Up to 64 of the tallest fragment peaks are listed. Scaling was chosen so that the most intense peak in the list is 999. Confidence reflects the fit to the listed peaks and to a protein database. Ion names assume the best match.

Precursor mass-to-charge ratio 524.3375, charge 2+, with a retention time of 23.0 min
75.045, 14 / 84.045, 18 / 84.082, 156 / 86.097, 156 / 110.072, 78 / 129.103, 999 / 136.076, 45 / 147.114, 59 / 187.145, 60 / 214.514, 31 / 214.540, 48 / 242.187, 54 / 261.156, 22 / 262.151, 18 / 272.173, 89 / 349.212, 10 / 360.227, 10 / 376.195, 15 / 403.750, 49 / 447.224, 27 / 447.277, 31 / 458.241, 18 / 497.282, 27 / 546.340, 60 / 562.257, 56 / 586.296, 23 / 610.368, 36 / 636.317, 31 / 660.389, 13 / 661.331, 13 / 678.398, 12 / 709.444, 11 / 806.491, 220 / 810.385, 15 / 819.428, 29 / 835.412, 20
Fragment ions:
y1+ +K: 147.114
y2+ +N: 261.156
y3+ +V: 360.227
y4+ +H: 497.282
y5+ +L: 610.368
y6+ +V: 709.444
y7+ +P: 806.491
y7++: 403.750
b2+ +IK: 242.187
y1-H2O+: 129.103
PVLHV internal: 546.340
PVLHVN internal: 660.389
imm K-NH3: 84.082
imm L/I: 86.097
imm H: 110.072
Call: IKPVLHVNK
Chance of being right: 0.99
PTMs: none
Molecular formula: C49H86N14O11
Calculated monoisotopic mass: 1046.6600 Da
Share of listed intensity explained: 76%
Bond coverage: 7 of 8
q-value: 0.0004
Organism: Plasmodium falciparum
Precursor neutral mass: 1046.660 Da
Residues the ladder does not order: I1-K2

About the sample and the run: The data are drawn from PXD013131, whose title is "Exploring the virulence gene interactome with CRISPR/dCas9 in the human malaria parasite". Derived from Plasmodium falciparum 3D7. Sample details: strain: 3D7. Proteins were subjected to digestion with trypsin. Spectra were recorded on Q Exactive HF-X using HCD fragmentation.